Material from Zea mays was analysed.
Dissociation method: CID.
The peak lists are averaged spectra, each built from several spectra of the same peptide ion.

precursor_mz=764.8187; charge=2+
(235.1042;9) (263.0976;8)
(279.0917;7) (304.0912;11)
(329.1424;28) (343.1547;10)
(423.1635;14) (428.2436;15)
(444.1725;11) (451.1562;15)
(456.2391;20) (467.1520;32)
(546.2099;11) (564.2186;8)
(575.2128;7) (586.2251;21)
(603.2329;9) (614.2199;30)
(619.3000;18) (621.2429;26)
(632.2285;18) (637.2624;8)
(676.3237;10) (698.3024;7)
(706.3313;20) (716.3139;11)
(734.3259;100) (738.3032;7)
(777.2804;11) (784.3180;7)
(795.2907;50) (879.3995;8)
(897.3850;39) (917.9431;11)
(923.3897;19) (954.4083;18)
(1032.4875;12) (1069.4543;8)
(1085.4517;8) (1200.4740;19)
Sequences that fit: {"YDPSTGIYGMDFY": "very high, 99%"}
PTMs: none | Calculated monoisotopic mass: 1527.6228 Da | Share of listed intensity explained: 79% | Backbone bonds with an ion: 8 of 12
Labelled peaks:
329.14,y2
444.17,y3
575.21,y4
632.23,y5
795.29,y6
279.09,b2
564.22,b5
621.24,b6
734.33,b7
897.39,b8
954.41,b9
1085.45,b10
1200.47,b11
614.22,y5-H2O
777.28,y6-H2O
546.21,b5-H2O
603.23,b6-H2O
716.31,b7-H2O
706.33,a7
235.10,internal DF-CO
263.10,internal DF
304.09,internal GMD
343.15,internal PSTG
451.16,internal GMDF
456.24,internal PSTGI
467.15,internal YGMD
619.30,internal PSTGIY